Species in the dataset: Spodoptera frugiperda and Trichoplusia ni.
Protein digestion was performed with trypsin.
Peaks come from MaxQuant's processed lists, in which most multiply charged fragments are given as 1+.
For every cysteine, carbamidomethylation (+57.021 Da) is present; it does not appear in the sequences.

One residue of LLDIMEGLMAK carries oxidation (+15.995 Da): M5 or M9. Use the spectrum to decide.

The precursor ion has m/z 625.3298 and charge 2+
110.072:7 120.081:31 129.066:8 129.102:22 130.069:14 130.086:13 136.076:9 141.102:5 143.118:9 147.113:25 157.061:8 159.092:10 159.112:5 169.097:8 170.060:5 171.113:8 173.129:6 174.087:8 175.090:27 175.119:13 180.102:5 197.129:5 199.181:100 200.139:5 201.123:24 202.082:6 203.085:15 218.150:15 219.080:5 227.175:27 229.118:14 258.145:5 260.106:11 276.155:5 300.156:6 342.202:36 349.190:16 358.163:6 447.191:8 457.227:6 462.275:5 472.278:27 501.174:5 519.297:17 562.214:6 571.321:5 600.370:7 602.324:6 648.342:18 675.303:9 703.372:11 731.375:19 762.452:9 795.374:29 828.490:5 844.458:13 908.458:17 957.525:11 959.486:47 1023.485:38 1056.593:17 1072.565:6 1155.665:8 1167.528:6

Evidence: y3 at 349.190, y5 at 519.297 and y6 at 648.342. Fits M5. Does not fit M9. The answer is M5, corresponding to LLDIM(ox)EGLMAK.

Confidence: 0.99
Assignments: 129.102 is y1-H2O, 130.086 is y1-NH3, 143.118 is int. GL-CO, 147.113 is y1, 171.113 is int. GL, 175.090 is int. MA-CO, 199.181 is a2, 200.139 is y2-H2O, 201.123 is y2-NH3, 203.085 is int. MA, 218.150 is y2, 227.175 is b2, 229.118 is int. LD, 300.156 is int. EGL, 342.202 is b3, 349.190 is y3, 447.191 is int. IM(ox)EG, 462.275 is y4, 519.297 is y5, 602.324 is b5, 648.342 is y6, 731.375 is y7-CH4SO, 795.374 is y7, 844.458 is y8-CH4SO, 908.458 is y8, 959.486 is y9-CH4SO, 1023.485 is y9, 1072.565 is y10-CH4SO